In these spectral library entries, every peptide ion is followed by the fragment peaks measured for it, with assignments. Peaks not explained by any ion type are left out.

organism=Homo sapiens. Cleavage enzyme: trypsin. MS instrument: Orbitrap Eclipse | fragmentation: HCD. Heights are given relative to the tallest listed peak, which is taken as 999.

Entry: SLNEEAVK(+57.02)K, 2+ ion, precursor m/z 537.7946
84.045|28 imm E-H2O
84.082|84 imm K-NH3
86.097|212 imm L/I
87.056|168 imm N
129.103|84 y1-H2O
130.087|42 y1-NH3
147.113|80 y1
173.129|999 a2
201.124|245 b2
216.099|53 int NE-CO
226.083|38 int NE-H2O
244.094|94 int NE
314.220|25 y2-H2O
315.167|50 b3
330.130|26 int EEA
332.230|201 y2
373.136|46 int NEE
429.223|38 y7-NH3++
431.299|60 y3
437.736|150 y7++
444.174|58 int NEEA
494.278|34 y8++
502.336|124 y4
529.283|27 precursor-NH3++
613.367|29 y5-H2O
631.379|158 y5
760.422|124 y6
857.439|67 y7-NH3
874.465|308 y7
Estimated confidence: 90%

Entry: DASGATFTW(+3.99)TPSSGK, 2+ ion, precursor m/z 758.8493
120.081|66 imm F
129.103|78 y1-H2O
145.061|79 int SG
147.113|50 y1
159.077|283 a2
187.072|304 b2
204.135|86 y2
216.098|118 int ASG
221.129|63 int TF-CO
249.124|65 int TF
256.093|52 b3-H2O
274.104|78 b3
291.167|135 y3
292.129|70 int TW(+3.99)
313.115|190 b4-H2O
317.146|52 int SGAT
331.125|116 b4
374.168|58 a5
378.199|89 y4
384.152|66 b5-H2O
402.162|99 b5
457.241|88 y5-H2O
475.252|999 y5
485.200|84 b6-H2O
503.210|56 b6
576.300|245 y6
632.269|58 b7-H2O
749.346|63 y7-NH3
766.374|166 y7
867.422|380 y8
1014.490|272 y9
1115.539|359 y10
1186.578|65 y11
1243.599|104 y12
Estimated confidence: 90%

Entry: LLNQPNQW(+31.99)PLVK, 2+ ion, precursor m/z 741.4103
129.103|74 y1-H2O
130.087|78 y1-NH3
147.113|168 y1
183.150|37 int PL-CO
199.181|451 a2
211.145|42 int PL
212.104|39 int PN
227.176|313 b2
228.135|57 int LN
243.110|380 int NQ
246.182|101 y2
340.163|65 int NQP
341.219|188 b3
356.194|74 int LNQ
456.319|303 y4
469.279|99 b4
507.276|154 y8++
558.232|152 int PNQW(+31.99)
657.363|72 y5-NH3
674.389|73 y5
768.370|60 int PNQW(+31.99)PL
802.447|62 y6
916.490|96 y7
1013.544|999 y8
1124.576|79 y9-NH3
1141.604|33 y9
1255.646|95 y10
Estimated confidence: 90%